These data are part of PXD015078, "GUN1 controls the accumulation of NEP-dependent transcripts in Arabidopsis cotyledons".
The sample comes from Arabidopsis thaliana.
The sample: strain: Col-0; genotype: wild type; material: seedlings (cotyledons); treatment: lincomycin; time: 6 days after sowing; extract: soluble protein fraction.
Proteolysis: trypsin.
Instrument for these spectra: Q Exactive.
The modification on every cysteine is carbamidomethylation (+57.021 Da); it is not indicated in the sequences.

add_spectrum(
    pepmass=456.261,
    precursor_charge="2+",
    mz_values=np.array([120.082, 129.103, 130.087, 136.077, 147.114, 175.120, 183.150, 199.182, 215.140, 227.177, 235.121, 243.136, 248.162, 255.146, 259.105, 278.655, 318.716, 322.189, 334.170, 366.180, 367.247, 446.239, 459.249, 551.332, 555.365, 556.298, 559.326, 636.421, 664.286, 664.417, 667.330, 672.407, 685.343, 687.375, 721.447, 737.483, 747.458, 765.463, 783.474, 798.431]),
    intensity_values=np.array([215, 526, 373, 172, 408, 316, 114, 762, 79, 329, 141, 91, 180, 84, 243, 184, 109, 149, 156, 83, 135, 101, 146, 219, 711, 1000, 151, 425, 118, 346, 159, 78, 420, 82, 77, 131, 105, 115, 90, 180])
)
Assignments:
y1 +R	175.120
y2 +F	322.189
y3 +H	459.249
y4 +P	556.298
y4++	278.655
y5 +E	685.343
y6 +L	798.431
b2 +LL	227.177
y5-H2O	667.330
y5-H2O++	334.170
a2	199.182
LE-CO internal	215.140
PH internal	235.121
LE internal	243.136
imm(F)	120.082
Possible identities:
#1 LLEPHFR [firm, 99%]
Modifications: none; Chemical formula: C43H66N12O10; Share of listed intensity explained: 46%; Cleavages seen: 6 of 6; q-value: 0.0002